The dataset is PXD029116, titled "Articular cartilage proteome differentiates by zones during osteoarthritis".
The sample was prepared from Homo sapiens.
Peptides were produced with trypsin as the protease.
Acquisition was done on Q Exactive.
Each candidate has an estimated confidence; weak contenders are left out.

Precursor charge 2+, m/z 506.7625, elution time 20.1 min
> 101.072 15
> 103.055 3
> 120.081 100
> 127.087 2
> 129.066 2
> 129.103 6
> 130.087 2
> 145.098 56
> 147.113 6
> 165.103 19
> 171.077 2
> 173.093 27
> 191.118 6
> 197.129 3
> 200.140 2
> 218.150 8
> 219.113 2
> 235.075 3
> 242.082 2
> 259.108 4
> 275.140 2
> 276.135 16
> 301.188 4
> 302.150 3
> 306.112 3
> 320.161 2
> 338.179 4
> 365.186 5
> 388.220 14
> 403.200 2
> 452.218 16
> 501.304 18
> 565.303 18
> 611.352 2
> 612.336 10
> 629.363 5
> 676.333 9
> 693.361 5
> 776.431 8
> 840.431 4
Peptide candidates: {"TAFQISM(+15.99)AK": 0.99}
Mods: oxidation on M7
Formula: C44H73N11O14S
Monoisotopic mass: 1011.5059 Da
Intensity explained: 87%
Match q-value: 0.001
Source protein: Cartilage intermediate layer protein 1 (CILP, O75339)
Location: 872-880
Organism: Homo sapiens
Measured neutral mass: 1011.510 Da
Order taken from the database: T1-A2
Peaks accounted for: 120.081 -> F immonium; 145.098 -> a2; 173.093 -> b2; 501.304 -> y5-CH4SO; 565.303 -> y5; 452.218 -> y4; 276.135 -> internal FQ; 101.072 -> Q immonium; 388.220 -> y4-CH4SO; 676.333 -> y6-NH3; 776.431 -> y7-CH4SO; 218.150 -> y2; 191.118 -> internal AF-CO; 129.103 -> y1-H2O; 147.113 -> y1; 693.361 -> y6; 365.186 -> y3; 629.363 -> y6-CH4SO; 338.179 -> y6-H2O^2; 301.188 -> y3-CH4SO; 840.431 -> y7; 235.075 -> internal SM(+15.99); 306.112 -> internal SM(+15.99)A; 302.150 -> b3-H2O; 130.087 -> y1-NH3; 219.113 -> internal AF; 200.140 -> y2-H2O; 320.161 -> b3